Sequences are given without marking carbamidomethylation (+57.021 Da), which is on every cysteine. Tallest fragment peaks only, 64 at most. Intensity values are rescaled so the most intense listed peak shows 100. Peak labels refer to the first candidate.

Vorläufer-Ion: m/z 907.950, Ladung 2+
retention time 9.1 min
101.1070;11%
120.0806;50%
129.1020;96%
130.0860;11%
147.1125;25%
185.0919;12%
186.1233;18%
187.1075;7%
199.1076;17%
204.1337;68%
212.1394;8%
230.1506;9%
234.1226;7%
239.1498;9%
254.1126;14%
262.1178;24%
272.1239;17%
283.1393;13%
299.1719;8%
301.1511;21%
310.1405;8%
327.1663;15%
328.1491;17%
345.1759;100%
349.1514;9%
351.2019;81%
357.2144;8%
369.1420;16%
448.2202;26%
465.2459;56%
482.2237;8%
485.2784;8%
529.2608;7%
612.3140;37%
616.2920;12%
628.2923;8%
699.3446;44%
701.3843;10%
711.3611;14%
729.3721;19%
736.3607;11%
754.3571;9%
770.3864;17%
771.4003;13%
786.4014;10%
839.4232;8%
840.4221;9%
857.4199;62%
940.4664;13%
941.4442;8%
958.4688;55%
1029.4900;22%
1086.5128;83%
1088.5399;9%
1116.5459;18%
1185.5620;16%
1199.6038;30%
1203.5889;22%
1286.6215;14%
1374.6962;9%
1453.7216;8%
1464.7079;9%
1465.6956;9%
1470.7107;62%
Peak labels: 147.11 = y1; 204.13 = y2; 351.20 = y3; 465.25 = y4; 612.31 = y5; 699.34 = y6; 770.39 = y7; 1029.49 = y10; 1086.51 = y11; 1199.60 = y12; 1286.62 = y13; 1470.71 = y15; 230.15 = b2; 345.18 = b3; 529.26 = b5; 616.29 = b6; 729.37 = b7; 786.40 = b8; 857.42 = b9; 958.47 = b10; 1116.55 = b12; 1203.59 = b13; 1464.71 = b15; 129.10 = y1-H2O; 130.09 = y1-NH3; 186.12 = y2-H2O; 187.11 = y2-NH3; 448.22 = y4-NH3; 1453.72 = y15-NH3; 212.14 = b2-H2O; 327.17 = b3-H2O; 328.15 = b3-NH3; 711.36 = b7-H2O; 839.42 = b9-H2O; 840.42 = b9-NH3; 940.47 = b10-H2O; 941.44 = b10-NH3; 1185.56 = b13-H2O; 101.11 = a1; 701.38 = a7; 185.09 = PS internal; 234.12 = FN-CO internal; 254.11 = PSS-H2O internal; 262.12 = FN internal; 272.12 = PSS internal; 349.15 = SFN internal; 120.08 = F immonium
Candidates, best first:
#1 KTDPSSLGATSASFNFGK [0.99]
Elemental formula: C79H123N21O28
Intensity explained: 88%
Residues the ladder does not order: K1-T2, P4-S5

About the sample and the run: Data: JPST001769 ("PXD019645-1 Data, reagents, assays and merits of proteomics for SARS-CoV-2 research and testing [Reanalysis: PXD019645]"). Enzyme: trypsin. Source instrument: Orbitrap Fusion Lumos.